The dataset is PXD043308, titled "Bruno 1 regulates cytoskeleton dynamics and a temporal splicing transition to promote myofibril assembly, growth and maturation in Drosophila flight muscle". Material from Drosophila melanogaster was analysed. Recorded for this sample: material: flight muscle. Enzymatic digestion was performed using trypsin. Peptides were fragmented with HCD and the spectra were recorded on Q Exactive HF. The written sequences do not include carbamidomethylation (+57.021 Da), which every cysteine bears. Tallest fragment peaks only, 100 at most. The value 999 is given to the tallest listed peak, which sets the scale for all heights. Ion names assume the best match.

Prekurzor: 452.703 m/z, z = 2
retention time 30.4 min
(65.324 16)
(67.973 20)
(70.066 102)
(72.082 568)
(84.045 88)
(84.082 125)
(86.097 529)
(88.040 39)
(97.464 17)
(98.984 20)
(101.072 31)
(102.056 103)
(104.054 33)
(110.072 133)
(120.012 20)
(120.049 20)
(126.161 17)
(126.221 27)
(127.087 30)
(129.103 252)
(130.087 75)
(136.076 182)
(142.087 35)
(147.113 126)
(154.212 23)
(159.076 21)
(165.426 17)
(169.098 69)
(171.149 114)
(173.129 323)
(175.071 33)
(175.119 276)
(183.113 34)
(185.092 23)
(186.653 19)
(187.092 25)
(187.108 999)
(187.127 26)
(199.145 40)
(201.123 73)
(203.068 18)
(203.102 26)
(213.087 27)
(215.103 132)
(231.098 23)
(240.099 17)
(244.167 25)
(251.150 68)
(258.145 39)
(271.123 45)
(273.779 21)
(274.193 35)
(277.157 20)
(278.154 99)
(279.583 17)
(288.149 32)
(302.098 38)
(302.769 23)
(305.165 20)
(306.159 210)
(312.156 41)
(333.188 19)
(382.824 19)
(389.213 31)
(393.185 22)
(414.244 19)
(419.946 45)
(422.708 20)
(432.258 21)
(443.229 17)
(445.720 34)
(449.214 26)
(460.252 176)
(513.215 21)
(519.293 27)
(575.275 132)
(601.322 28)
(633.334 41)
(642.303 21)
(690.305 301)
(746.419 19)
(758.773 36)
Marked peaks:
| m/z | ion |
|---|---|
| 187.11 | a2 |
| 72.08 | V immonium |
| 690.31 | y6 |
| 175.12 | y1 |
| 460.25 | y4 |
| 215.10 | b2 |
| 575.28 | y5 |
| 88.04 | a1 |
| 302.10 | internal-DDA |
| 389.21 | y3 |
| 443.23 | y4-NH3 |
Possible identities:
- DVDDAVDR (prob. 0.98)
Modified residues: none; Chemical formula: C35H57N11O17; Theoretical neutral mass: 903.3934 Da; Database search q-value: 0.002; Protein: LD30995p (Dmel\CG10098, Q9VI64); Species: Drosophila melanogaster; Precursor neutral mass: 903.391 Da